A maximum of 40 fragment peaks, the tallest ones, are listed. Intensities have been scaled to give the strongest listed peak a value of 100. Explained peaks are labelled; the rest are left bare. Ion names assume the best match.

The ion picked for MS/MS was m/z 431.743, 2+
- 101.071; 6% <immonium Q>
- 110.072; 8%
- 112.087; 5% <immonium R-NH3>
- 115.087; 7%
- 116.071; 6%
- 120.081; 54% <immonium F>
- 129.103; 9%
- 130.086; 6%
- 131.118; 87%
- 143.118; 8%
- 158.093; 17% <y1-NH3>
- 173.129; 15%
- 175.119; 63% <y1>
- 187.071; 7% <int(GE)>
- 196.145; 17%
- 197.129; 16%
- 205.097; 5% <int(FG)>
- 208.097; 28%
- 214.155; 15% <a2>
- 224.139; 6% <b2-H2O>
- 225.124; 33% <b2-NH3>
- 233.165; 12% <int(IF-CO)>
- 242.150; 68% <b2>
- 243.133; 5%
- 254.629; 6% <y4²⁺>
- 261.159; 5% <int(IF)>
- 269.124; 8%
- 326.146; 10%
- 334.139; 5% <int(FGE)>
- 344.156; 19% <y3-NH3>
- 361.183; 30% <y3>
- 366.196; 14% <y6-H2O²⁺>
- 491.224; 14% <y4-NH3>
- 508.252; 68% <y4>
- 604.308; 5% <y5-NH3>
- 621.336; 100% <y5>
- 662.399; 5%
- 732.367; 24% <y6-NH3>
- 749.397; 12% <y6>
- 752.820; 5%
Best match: LQIFGER
Estimated probability: 0.99
Modified residues: none
Calculated monoisotopic mass: 861.4709 Da
Share of listed intensity explained: 71%
Bonds covered: 5 of 6
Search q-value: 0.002
Precursor neutral mass: 861.471 Da
Cleavage: one end was not made by the enzyme
Order not fixed by the main ion series: G5-E6

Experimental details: Species: Macrostomum lignano. Recorded for this sample: strain: DV1. Protease used: trypsin. Instrument: Q Exactive, HCD.